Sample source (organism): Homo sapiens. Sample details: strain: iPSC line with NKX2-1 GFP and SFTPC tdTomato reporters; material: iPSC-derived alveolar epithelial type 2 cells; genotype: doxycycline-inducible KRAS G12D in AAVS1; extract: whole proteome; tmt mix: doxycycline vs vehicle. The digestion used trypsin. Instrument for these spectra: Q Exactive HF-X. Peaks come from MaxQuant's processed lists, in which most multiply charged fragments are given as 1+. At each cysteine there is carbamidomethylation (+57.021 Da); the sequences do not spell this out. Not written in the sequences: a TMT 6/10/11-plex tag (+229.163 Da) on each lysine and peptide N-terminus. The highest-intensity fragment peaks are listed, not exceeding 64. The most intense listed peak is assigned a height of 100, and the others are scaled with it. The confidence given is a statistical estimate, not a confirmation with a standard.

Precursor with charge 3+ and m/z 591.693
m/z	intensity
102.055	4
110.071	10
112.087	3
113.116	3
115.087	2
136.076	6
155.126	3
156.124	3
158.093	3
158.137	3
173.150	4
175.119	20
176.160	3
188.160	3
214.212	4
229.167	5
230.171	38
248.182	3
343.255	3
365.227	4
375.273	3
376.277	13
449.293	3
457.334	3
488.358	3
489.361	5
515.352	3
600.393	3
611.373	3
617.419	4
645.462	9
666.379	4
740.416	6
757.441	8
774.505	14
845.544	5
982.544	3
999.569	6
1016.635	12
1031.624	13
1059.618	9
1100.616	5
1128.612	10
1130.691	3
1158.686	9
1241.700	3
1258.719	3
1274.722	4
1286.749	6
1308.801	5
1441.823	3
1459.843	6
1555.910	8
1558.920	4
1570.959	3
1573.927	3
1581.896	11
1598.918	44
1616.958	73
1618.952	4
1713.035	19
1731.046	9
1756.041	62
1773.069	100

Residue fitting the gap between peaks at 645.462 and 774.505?
The step is 129.043; glutamate (E) has residue mass 129.043 and matches it.

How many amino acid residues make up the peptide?
The peptide has 10 residues.

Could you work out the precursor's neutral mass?
Taking the proton mass 1.00728 off the m/z and then multiplying by 3 gives 1772.057 Da.

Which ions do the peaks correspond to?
{"y1 +R": 175.119, "y3 +LK": 645.462, "y4 +E": 774.505, "y6 +IE": 1016.635, "y8 +EE": 1274.722, "b1 +L": 343.255, "b4 +REE": 757.441, "b6 +IE": 999.569, "b7 +E": 1128.612, "b8 +L": 1241.700, "y1-NH3": 158.093, "y2-NH3": 515.352, "b3-NH3": 611.373, "b4-NH3": 740.416, "b6-NH3": 982.544, "a7": 1100.616, "precursor": 1773.069, "immonium E": 102.055, "immonium R-NH3": 112.087, "whole tag": 230.171}

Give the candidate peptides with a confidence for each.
{"LREEIEELKR": 0.99}

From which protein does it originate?
General vesicular transport factor p115 (USO1, O60763), residues 735 to 744.

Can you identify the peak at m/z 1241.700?
The m/z 1241.700 peak is b8, meaning the first 8 residues (LREEIEEL), charge 1+.